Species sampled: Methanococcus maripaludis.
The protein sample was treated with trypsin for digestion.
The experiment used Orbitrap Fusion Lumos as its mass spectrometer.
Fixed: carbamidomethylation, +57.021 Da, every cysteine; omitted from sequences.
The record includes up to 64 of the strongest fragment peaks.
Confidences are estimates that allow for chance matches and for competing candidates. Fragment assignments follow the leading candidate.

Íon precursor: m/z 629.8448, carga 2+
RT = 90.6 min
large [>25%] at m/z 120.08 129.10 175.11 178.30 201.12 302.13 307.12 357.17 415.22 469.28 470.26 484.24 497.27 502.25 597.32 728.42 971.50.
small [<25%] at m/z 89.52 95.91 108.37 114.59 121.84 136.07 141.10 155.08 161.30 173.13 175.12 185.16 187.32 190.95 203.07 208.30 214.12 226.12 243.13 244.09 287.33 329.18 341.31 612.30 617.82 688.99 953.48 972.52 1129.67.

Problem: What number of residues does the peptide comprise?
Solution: It contains 12 residues.

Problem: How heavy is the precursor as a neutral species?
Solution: The m/z less the proton mass (1.00728), all multiplied by 2, is 1257.675 Da.

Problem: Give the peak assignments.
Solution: y(2)+ 175.11, b(2)+ 203.07, b(3)+ 302.13, internal-LNE 357.17, b(4)+ 415.22, b(5)-H2O+ 484.24, b(5)+ 502.25, b(6)-H2O+ 597.32, b(7)+ 728.42, b(9)-H2O+ 953.48, b(9)+ 971.50

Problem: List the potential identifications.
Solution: SDVISILNELVG [0.99]

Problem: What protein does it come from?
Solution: Transitional endoplasmic reticulum ATPase (HNP85_001613, A0A8T4H7K9), residues 370 to 381; it is shared, with other genes numbering 9.

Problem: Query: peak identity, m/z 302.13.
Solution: m/z 302.13 is labelled b(3)+, which refers to the first 3 residues (SDV), charge 1+.